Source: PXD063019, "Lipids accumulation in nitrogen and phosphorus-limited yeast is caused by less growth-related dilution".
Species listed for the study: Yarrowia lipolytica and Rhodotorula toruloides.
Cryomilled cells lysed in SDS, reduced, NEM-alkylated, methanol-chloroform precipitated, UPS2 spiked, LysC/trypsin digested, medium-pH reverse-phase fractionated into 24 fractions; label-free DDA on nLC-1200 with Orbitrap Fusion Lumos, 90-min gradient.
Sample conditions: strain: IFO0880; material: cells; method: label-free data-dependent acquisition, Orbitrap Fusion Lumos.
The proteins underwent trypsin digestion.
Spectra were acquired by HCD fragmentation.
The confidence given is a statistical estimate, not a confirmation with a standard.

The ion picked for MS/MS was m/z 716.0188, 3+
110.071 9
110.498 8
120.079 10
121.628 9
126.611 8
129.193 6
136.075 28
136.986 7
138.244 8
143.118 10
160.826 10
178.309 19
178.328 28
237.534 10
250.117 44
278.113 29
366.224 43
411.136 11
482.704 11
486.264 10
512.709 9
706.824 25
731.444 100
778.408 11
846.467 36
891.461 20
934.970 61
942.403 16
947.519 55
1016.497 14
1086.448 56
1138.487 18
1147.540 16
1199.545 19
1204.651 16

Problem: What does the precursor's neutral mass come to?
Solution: Take the m/z, subtract 1.00728, multiply what remains by 3, and you get 2145.035 Da.

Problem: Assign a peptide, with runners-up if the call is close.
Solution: NYSPEHDVSGITDPFLQVK, probability 0.99

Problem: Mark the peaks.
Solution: y(6) at 731.444; y(6)++ at 366.224; y(7) +D at 846.467; y(8) +T at 947.519; y(11) +SGI at 1204.651; y(14)++ +HDV at 778.408; y(16)++ +PE at 891.461; y(17)++ +S at 934.970; y(18)++ +Y at 1016.497; b(2) +NY at 278.113; b(8) at 942.403; b(10) +SG at 1086.448; b(11) +I at 1199.545; a(2) at 250.117; Imm-H at 110.071; Imm-F at 120.079; Imm-Y at 136.075